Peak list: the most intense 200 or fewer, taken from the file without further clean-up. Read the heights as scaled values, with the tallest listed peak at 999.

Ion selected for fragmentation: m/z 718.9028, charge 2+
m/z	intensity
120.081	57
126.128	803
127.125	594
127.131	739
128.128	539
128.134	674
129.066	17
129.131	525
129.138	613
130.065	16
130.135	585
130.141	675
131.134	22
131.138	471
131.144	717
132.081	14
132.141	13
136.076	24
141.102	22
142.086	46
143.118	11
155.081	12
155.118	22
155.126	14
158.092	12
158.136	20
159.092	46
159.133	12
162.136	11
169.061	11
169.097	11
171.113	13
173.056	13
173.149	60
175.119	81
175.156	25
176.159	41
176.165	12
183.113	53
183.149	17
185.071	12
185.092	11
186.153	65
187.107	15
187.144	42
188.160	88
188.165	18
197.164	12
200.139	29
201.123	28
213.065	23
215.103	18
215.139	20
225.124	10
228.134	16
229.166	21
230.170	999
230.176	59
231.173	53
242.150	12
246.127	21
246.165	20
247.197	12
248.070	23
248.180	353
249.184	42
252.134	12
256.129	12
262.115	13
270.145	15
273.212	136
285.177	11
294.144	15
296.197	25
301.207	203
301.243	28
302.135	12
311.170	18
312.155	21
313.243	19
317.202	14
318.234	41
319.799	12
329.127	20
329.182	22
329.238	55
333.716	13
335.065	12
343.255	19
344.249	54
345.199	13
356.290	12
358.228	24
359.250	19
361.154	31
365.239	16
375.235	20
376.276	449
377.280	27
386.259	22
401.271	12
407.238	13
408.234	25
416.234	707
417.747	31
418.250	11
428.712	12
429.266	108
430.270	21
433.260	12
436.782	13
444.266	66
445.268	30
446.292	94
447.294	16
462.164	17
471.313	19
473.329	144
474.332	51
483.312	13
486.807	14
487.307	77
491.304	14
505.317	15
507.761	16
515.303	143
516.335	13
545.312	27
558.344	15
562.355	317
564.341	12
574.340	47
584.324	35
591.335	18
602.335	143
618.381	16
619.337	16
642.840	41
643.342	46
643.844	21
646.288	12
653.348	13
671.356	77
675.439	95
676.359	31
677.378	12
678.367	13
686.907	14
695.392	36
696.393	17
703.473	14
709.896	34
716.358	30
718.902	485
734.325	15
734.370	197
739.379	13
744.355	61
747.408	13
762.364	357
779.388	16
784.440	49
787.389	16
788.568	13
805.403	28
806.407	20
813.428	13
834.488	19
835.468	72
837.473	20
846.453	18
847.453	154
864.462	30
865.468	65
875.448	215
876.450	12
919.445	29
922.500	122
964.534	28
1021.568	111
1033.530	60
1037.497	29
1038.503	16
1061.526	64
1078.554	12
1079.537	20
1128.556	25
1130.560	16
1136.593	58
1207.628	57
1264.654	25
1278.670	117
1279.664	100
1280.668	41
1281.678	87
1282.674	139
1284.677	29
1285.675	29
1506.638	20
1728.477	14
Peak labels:
mz,ion
376.276,y1 +K[+229.1629]
562.355,y2 +W
675.439,y3 +L
835.468,y4 +C[+57.0215]
922.500,y5 +S
1021.568,y6 +V
1136.593,y7 +D
301.207,b1 +[+229.1629]-A
416.234,b2 +D
515.303,b3 +V
602.335,b4 +S
762.364,b5 +C[+57.0215]
875.448,b6 +L
1061.526,b7 +W
359.250,y1-NH3
584.324,b4-H2O
744.355,b5-H2O
273.212,a1
487.307,a3
574.340,a4
734.370,a5
847.453,a6
1033.530,a7
709.896,prec-H2O 2+
718.902,prec 2+
169.097,internal VS-H2O
187.107,internal VS
215.103,internal DV
248.070,internal SC[+57.0215]
302.135,internal DVS
361.154,internal SC[+57.0215]L
462.164,internal DVSC[+57.0215]
159.092,imm. W
230.170,intact tag
126.128,reporter ion
127.125,reporter ion
127.131,reporter ion
128.128,reporter ion
128.134,reporter ion
129.131,reporter ion
129.138,reporter ion
130.135,reporter ion
130.141,reporter ion
131.134,reporter ion
131.138,reporter ion
131.144,reporter ion
132.141,reporter ion isotope
231.173,intact tag isotope
377.280,y1 isotope
876.450,b6 isotope
Top hit: [+229.1629]-ADVSC[+57.0215]LWK[+229.1629] 0.99
Modifications: a TMT 6/10/11-plex tag on the N-terminus, carbamidomethylation on C5 and a TMT 6/10/11-plex tag on K8
Molecular formula: C59[13C]8H107N13[15N]2O17S
Matched intensity: 74%
Backbone bonds with an ion: 7 of 7
Precursor neutral mass: 1435.791 Da
Order not fixed by the main ion series: none

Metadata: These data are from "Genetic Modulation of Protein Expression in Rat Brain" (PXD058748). Organism(s): Rattus norvegicus. Sample details: material: whole brain. Enzyme used for proteolysis: trypsin. These are HCD spectra acquired on Orbitrap Fusion.